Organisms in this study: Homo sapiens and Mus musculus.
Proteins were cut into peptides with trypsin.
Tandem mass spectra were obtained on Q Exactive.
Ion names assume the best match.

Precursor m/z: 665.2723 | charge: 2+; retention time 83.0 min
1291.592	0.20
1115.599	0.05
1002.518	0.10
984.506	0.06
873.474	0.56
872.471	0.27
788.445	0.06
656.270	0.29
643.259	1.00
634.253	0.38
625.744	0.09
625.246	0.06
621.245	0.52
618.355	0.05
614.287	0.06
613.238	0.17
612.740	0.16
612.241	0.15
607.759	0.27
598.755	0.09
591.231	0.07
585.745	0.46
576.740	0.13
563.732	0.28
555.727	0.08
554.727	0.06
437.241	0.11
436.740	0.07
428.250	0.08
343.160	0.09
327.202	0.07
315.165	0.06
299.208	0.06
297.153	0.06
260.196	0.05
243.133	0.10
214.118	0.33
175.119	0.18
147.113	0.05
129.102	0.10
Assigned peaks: 656.270 (prec-H2O++); 175.119 (y1); 618.355 (y5)
Peptide candidates: {"DWNEELQTTR, carrying a calcium ion in place of two protons (+37.947 Da) at an undetermined site": 0.30}